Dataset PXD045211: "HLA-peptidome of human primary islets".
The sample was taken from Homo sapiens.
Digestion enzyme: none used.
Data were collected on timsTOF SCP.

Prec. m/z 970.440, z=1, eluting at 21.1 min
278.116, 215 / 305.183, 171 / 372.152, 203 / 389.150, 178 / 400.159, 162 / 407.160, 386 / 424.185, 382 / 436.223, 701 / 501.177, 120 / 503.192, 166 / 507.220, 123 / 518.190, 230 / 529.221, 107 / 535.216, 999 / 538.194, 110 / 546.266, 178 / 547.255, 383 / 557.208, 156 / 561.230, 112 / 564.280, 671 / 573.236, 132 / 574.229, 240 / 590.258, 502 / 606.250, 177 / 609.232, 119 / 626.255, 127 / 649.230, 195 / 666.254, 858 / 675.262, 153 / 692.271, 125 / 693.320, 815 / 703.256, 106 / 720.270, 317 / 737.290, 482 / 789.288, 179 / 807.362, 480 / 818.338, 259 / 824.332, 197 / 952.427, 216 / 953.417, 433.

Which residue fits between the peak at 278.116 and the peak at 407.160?
Gap of 129.044 observed, consistent with residue mass 129.043 for glutamate (E).

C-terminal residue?
K = lysine.

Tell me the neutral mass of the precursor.
By the relation M = (m/z − 1.00728) × 1, M is 969.433 Da.

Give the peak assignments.
305.183 = y3, 436.223 = y4, 564.280 = y5, 693.320 = y6, 807.362 = y7, 278.116 = b2, 407.160 = b3, 535.216 = b4, 666.254 = b5, 737.290 = b6, 824.332 = b7, 546.266 = y5-18, 547.255 = y5-17, 518.190 = b4-17, 649.230 = b5-17, 720.270 = b6-17, 507.220 = a4, 952.427 = prec-18, 953.417 = prec-17, 372.152 = NEQ internal, 389.150 = EQM internal, 503.192 = NEQM internal

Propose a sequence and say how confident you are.
YNEQMASK - very high, 99%

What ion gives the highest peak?
m/z 535.216 is labelled b4, which refers to the first 4 residues (YNEQ), charge 1+.

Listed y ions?
y3, y4, y5, y6 and y7.

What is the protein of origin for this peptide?
Thiol S-methyltransferase TMT1A (TMT1A, Q9H8H3), residues 47 to 54.

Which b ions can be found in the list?
b2, b3, b4, b5, b6 and b7.